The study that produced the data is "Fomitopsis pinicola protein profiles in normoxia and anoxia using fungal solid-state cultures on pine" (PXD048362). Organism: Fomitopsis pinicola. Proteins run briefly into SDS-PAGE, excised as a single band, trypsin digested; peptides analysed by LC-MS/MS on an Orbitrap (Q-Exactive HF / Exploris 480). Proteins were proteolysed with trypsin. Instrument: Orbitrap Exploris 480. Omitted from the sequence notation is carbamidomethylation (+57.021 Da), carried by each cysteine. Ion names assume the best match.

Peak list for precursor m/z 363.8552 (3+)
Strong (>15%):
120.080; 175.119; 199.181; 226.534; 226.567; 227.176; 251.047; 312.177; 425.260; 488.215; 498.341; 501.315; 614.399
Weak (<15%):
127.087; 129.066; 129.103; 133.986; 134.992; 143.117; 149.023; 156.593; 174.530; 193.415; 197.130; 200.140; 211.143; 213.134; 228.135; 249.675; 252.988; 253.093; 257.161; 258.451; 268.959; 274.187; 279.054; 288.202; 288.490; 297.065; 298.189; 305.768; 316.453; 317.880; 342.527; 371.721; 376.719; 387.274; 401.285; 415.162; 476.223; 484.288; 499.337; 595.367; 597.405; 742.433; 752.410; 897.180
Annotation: y1 +R at 175.119, y2 +H at 312.177, y2(2+) at 156.593, y3 +L at 425.260, y3(2+) at 213.134, y5 +GI at 595.367, y5(2+) at 298.189, y6 +F at 742.433, y6(2+) at 371.721, b5-64 at 488.215, imm. F at 120.080
Match: M[Oxidation]AEFGILHR [confident]
Theoretical neutral mass: 1088.5437 Da | Matched intensity: 27% | Bonds covered: 5 of 8 | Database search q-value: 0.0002 | Source protein: Probable threonine--tRNA ligase, cytoplasmic (FOMPIDRAFT_1026618, S8F2H6) | Neutral mass: 1088.544 Da